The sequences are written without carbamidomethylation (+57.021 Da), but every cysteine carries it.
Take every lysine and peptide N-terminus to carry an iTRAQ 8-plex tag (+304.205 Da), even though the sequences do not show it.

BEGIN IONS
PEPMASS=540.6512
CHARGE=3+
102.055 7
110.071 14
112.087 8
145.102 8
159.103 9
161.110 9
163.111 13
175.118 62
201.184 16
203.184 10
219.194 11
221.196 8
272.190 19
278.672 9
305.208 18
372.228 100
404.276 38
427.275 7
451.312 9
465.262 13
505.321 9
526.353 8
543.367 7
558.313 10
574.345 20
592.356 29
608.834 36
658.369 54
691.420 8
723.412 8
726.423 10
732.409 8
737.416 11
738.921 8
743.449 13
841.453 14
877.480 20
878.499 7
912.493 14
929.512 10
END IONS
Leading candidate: VTSVADAEVIRR (high)
Mods: only the fixed ones | Precursor mass error: +0.5 ppm | Matched intensity: 68% | Bonds covered: 7 of 11 | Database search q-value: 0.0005 | Order not fixed by the main ion series: A5-D6, A7-E8, V9-R11
Fragment ions:
175.118,y1
543.367,y4
272.190,y4++
743.449,y6
372.228,y6++
929.512,y8
465.262,y8++
558.313,y10++
608.834,y11++
404.276,b1
505.321,b2
592.356,b3
691.420,b4
877.480,b6
723.412,b11++
427.275,y3-NH3
526.353,y4-NH3
726.423,y6-NH3
841.453,y7-NH3
912.493,y8-NH3
574.345,b3-H2O
102.055,imm(E)
112.087,imm(R-NH3)

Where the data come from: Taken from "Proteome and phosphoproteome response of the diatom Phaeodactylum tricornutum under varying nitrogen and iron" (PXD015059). Origin (species): Phaeodactylum tricornutum. The sample: material: cells. Enzyme: trypsin. Instrument used: LTQ Orbitrap Velos.